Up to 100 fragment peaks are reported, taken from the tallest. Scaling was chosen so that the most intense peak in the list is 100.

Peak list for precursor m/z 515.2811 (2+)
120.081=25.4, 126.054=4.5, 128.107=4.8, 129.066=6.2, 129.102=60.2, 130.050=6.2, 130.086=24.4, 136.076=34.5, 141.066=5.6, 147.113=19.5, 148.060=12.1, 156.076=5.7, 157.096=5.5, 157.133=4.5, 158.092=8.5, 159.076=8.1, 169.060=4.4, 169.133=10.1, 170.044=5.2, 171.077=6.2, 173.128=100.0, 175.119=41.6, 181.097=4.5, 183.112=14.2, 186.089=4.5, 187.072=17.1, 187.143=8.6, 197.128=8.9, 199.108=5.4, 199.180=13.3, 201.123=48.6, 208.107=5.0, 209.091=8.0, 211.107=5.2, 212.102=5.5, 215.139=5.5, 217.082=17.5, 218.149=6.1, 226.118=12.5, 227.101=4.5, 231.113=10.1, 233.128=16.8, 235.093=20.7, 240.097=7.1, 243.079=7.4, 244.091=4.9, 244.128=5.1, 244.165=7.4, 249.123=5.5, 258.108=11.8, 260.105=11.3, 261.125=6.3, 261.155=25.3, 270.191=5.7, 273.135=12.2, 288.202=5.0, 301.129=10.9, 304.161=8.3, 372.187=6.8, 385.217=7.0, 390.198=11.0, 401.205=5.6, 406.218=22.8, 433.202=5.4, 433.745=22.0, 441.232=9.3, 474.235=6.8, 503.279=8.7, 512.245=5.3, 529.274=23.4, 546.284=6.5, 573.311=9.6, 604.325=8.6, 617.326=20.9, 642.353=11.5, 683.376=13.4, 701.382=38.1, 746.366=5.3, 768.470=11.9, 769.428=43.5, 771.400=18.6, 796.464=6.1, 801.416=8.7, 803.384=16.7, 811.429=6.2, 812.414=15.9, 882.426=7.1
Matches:
1) SIQPTLEGGK [firm]
Elemental formula: C44H76N12O16
Intensity explained: 39%
Source protein: Electron transfer flavoprotein-ubiquinone oxidoreductase, mitochondrial (Etfdh, Q921G7)
Neutral mass: 1028.548 Da
Peptide ends: one end was not made by the enzyme
Residues the ladder does not order: S1-I2
Ion assignments:
147.113  y1
261.155  y3
390.198  y4
503.279  y5
604.325  y6
701.382  y7
201.123  b2
129.102  y1-H2O
130.086  y1-NH3
244.128  y3-NH3
372.187  y4-H2O
683.376  y7-H2O
811.429  y8-H2O
812.414  y8-NH3
406.218  y8-H2O²⁺
183.112  b2-H2O
173.128  a2
244.091  int(EGG)
401.205  int(TLEG)
441.232  int(PTLE)

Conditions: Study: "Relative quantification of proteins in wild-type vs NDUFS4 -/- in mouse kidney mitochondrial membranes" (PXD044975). Organism of origin: Mus musculus. Conditions of this sample: material: kidney mitochondrial membranes; genotype: wild type; health: healthy; time: age 4-5 weeks. Peptides were generated by digestion with trypsin. Spectra were acquired by HCD fragmentation; the instrument was Q Exactive HF.